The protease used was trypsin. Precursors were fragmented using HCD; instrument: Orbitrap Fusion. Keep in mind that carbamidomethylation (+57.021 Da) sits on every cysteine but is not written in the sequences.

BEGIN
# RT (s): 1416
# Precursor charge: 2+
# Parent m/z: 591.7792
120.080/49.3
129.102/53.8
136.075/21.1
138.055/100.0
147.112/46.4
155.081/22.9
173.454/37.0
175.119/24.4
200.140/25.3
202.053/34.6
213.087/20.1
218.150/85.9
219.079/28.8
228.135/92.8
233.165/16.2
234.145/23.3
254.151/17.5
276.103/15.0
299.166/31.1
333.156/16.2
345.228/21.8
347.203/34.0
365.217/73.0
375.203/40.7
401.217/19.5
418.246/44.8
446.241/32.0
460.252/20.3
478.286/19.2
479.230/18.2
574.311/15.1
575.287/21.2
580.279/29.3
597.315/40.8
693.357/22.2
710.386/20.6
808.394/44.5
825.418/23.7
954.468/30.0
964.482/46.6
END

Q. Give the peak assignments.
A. 147.112 (y_1 +K) | 234.145 (y_2 +S) | 479.230 (y_4 +NM) | 580.279 (y_5 +T) | 693.357 (y_6 +I) | 808.394 (y_7 +D) | 964.482 (y_9 +GV) | 219.079 (b_2 +AM(ox)) | 276.103 (b_3 +G) | 129.102 (y_1-H2O) | 155.081 (b_2-CH4SO)

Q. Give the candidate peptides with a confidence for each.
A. {"AM(ox)GVDITNMSK": "99%"}

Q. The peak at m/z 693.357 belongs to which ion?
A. m/z 693.357 represents y_6, namely the last 6 residues (ITNMSK), charge 1+.

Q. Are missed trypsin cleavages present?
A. The peptide contains none.

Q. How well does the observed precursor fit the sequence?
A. Calc. m/z 591.7783, error +1.5 ppm.

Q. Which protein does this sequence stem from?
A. Lactaldehyde reductase domain protein (dhaT, D5RDY5), residues 70 to 80.